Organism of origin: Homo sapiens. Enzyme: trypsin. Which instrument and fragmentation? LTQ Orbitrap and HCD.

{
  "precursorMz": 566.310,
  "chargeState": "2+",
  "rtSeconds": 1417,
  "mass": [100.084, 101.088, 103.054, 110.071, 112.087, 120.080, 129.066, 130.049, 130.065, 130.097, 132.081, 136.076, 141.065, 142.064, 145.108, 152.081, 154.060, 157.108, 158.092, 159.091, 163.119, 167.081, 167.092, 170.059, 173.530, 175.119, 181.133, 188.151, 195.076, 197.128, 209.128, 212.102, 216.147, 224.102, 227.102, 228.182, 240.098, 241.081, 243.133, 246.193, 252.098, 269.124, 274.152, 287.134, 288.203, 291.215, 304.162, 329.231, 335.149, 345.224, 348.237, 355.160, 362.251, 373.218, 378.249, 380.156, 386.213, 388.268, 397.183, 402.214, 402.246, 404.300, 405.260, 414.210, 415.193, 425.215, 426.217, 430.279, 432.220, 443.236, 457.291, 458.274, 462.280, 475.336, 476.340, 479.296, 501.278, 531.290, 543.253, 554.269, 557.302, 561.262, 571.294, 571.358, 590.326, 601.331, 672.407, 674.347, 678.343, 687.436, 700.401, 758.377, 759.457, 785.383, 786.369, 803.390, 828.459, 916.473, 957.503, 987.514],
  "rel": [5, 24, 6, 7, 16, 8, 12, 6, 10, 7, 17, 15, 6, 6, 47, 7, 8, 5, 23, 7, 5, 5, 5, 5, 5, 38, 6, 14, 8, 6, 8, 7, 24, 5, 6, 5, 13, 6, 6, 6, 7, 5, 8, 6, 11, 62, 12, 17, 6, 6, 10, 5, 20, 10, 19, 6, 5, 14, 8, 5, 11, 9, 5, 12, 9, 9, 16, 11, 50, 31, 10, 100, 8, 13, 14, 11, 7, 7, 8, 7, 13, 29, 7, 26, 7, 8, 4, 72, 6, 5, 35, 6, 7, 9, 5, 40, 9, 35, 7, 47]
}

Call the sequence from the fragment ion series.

The uncharged mass of the precursor at m/z 566.310 (2+) is 1130.605 Da.

We read the y series from the C-terminus, starting from water plus a proton (19.018):
y1 175.119: +156.101 = R
y2 304.162: +129.043 = E
y3 432.220: +128.058 = Q
y4 561.262: +129.042 = E
y5 674.347: +113.085 = L/I
y6 803.390: +129.043 = E
y7 916.473: +113.083 = L/I
Beyond the last y ion, up to the whole peptide (MH+): 215.14 = A with the terminal +144.10

The b series goes from the N-terminus, and its starting value is a proton (1.007):
b1 216.147: +215.140 = A with the terminal +144.10
b2 329.231: +113.084 = L/I
b3 458.274: +129.043 = E
b4 571.358: +113.084 = L/I
b5 700.401: +129.043 = E
b6 828.459: +128.058 = Q
b7 957.503: +129.044 = E
(MH+ - H2O) less the final b ion: 156.10 = R

The spectrum is assigned to [iTRAQ4plex]-ALELEQER, calculated mass 1130.605 Da. Caveat: nothing in these steps tells L from I.

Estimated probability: 99%
Identified fragments:
mz,ion
112.087,imm(R-NH3)
145.108,whole tag
157.108,y1-H2O
158.092,y1-NH3
175.119,y1
188.151,a1
216.147,b1
243.133,internal LE
287.134,y2-NH3
304.162,y2
329.231,b2
414.210,y3-H2O
415.193,y3-NH3
430.279,a3
432.220,y3
458.274,b3
543.253,y4-H2O
557.302,precursor-H2O++
561.262,y4
571.358,b4
672.407,a5
674.347,y5
700.401,b5
785.383,y6-H2O
786.369,y6-NH3
803.390,y6
828.459,b6
916.473,y7
957.503,b7